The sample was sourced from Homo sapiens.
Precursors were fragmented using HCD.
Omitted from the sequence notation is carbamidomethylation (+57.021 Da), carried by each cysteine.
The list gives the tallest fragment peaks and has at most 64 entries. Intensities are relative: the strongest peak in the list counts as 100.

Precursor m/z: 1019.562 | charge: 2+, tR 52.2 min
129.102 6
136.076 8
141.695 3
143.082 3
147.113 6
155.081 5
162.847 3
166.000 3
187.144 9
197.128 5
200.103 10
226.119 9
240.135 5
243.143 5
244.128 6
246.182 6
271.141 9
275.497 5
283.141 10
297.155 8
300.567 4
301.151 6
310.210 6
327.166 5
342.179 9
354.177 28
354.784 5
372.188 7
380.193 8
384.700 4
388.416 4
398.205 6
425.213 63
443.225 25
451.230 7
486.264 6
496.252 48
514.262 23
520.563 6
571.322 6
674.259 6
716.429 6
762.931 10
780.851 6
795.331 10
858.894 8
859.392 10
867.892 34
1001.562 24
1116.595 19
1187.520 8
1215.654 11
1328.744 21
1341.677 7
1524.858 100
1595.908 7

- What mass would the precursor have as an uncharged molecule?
  Neutral mass = 2 × (m/z − 1.00728) = 2037.109 Da.

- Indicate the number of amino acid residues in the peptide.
  22 residues.

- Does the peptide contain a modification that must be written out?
  No, there is none to report.

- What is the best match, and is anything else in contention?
  #1 AGAATAAPVLVDGDLNLGSVVK (confidence 99%)

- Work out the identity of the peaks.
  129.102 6 y1-H2O
136.076 8 ?
141.695 3 ?
143.082 3 internal AA
147.113 6 y1
155.081 5 ?
162.847 3 ?
166.000 3 ?
187.144 9 ?
197.128 5 internal PV
200.103 10 b3
226.119 9 internal AAT-H2O
240.135 5 internal AAP
243.143 5 ?
244.128 6 internal AAT
246.182 6 y2
271.141 9 b4
275.497 5 ?
283.141 10 ?
297.155 8 ?
300.567 4 ?
301.151 6 internal GAAT
310.210 6 internal PVL
327.166 5 ?
342.179 9 ?
354.177 28 b5-H2O
354.784 5 ?
372.188 7 b5
380.193 8 ?
384.700 4 ?
388.416 4 ?
398.205 6 ?
425.213 63 b6-H2O
443.225 25 b6
451.230 7 ?
486.264 6 a7
496.252 48 b7-H2O
514.262 23 b7
520.563 6 ?
571.322 6 ?
674.259 6 ?
716.429 6 y7
762.931 10 y15(2+)
780.851 6 ?
795.331 10 ?
858.894 8 ?
859.392 10 ?
867.892 34 ?
1001.562 24 y10
1116.595 19 y11
1187.520 8 ?
1215.654 11 y12
1328.744 21 y13
1341.677 7 ?
1524.858 100 y15
1595.908 7 y16

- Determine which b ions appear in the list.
  b3, b4, b5, b6 and b7.